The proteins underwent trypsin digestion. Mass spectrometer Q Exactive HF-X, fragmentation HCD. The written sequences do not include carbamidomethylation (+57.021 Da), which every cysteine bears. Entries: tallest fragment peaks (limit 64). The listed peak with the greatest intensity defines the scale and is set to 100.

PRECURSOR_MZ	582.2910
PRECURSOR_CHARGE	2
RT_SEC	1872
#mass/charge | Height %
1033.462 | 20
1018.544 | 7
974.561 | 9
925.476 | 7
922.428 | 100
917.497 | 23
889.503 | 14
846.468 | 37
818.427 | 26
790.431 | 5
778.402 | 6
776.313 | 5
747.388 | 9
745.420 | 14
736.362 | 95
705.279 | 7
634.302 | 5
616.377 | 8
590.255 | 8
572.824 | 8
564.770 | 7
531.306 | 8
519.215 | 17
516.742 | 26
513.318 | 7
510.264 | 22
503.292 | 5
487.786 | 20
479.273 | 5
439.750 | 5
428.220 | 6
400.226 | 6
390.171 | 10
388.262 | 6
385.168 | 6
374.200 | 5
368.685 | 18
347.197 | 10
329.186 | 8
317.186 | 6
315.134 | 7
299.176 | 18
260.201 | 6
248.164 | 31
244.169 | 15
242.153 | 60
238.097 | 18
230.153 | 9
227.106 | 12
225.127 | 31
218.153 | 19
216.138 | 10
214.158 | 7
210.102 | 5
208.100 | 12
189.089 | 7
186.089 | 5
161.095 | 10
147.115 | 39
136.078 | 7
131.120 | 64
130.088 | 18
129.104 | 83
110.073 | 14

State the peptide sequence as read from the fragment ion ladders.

In neutral form, the 2+ precursor at m/z 582.2910 has a mass of 1162.567 Da.

y ladder, starting at 19.018 for water plus a proton, read from the C-terminus:
y1 147.115: +128.097 = K
y2 218.153: +71.038 = A
y3 347.197: +129.044 = E
y4 510.264: +163.067 = Y
y6 736.362: +226.098 = perhaps E + P (order unknown)
y? 922.428: +186.066 = perhaps W, or A + D, or E + G (order unknown)
Going from the last y ion to the whole peptide (MH+): 241.15 = perhaps L/I + Q (order unknown)

Reading the b ions from the N-terminus, with a proton (1.007) as the start:
b2 242.153: +241.146 = perhaps L/I + Q (order unknown)
b3 299.176: +57.023 = G
b4 428.220: +129.044 = E

Partial sequence: <241.146>GE<226.098>YEAK.

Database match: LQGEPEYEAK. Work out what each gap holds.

Gap 241.146 -> LQ (241.143)
Gap 226.098 -> PE (226.095)
The peptide's calculated mass is 1162.551 Da.

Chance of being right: 99%
Assigned peaks:
  147.115 y1
  218.153 y2
  347.197 y3
  510.264 y4
  736.362 y6
  368.685 y6++
  922.428 y8
  242.153 b2
  299.176 b3
  428.220 b4
  129.104 y1-H2O
  130.088 y1-NH3
  329.186 y3-H2O
  1033.462 y9-NH3
  516.742 y9-H2O++
  225.127 b2-NH3
  214.158 a2
  400.226 a4
  186.089 internal-QG
  227.106 internal-EP
  315.134 internal-QGE
  390.171 internal-PEY
  519.215 internal-EPEY
  590.255 internal-PEYEA
  136.078 immonium Y